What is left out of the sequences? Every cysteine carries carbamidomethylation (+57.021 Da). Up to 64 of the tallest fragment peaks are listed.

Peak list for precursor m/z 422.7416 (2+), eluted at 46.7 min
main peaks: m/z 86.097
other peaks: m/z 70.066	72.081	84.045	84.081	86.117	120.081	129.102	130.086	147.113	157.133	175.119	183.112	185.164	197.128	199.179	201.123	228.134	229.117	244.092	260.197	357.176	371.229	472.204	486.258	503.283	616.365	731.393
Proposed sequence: LDLNELK [near certain]
Modified residues: none
Share of listed intensity explained: 83%
Source protein: Ribosomal protein (PANT1444_LOCUS6921, A0A7S0EE90)
Protein positions: 260-266
Protein's organism: Phaeocystis antarctica
Neutral mass: 843.469 Da
Residues whose order the peaks leave open: N4-E5
Annotated peaks:
* 86.097 = imm(L/I)
* 201.123 = a_2
* 147.113 = y_1
* 129.102 = y_1-H2O
* 260.197 = y_2
* 84.081 = imm(K-NH3)
* 616.365 = y_5
* 731.393 = y_6
* 229.117 = b_2
* 357.176 = internal-LNE
* 244.092 = internal-NE
* 503.283 = y_4
* 130.086 = y_1-NH3
* 472.204 = internal-DLNE
* 228.134 = internal-LN
* 371.229 = y_3-H2O
* 84.045 = imm(E-H2O)
* 486.258 = y_4-NH3

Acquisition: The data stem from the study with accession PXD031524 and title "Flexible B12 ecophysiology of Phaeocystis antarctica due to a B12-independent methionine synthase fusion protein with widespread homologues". Source organism: Phaeocystis antarctica. Protease used: trypsin. The instrument used was Q Exactive.